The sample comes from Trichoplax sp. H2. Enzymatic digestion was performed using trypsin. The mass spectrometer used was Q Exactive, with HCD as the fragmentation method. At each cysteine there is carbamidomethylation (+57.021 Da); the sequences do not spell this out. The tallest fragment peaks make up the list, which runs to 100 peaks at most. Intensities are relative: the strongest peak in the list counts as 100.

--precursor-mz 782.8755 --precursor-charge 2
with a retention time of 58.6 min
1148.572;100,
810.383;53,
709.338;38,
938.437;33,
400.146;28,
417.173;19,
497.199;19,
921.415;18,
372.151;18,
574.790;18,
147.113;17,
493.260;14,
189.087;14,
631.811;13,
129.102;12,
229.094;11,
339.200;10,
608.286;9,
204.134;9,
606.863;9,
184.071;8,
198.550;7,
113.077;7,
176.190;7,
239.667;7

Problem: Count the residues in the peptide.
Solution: The peptide is 15 residues long.

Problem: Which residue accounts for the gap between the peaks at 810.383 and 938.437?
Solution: A residue mass of 128.059, that of glutamine (Q), matches the observed gap of 128.054.

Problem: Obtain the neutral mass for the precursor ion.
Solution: Neutral mass: 1563.736 Da; formula: (m/z − 1.00728) × 2.

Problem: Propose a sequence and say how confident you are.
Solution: TSNNPIQTTDSTASK
How sure: 99%

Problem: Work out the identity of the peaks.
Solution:
- y11+, 1148.572
- y8+, 810.383
- y7+, 709.338
- y9+, 938.437
- b4-NH3+, 400.146
- b4+, 417.173
- b5-NH3+, 497.199
- y9-NH3+, 921.415
- y11++, 574.790
- y1+, 147.113
- y5+, 493.260
- b2+, 189.087
- y12++, 631.811
- y1-H2O+, 129.102
- int NN, 229.094
- int PIQ, 339.200
- y6+, 608.286

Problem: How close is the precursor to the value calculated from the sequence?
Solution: We calculate m/z 782.8761, so the error is -0.8 ppm.

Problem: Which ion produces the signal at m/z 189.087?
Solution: m/z 189.087 is due to b2+, that is, the first 2 residues (TS), charge 1+.

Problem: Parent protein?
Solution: Death domain-containing protein (TRIADDRAFT_60669, B3S921, Trichoplax adhaerens), residues 249 to 263.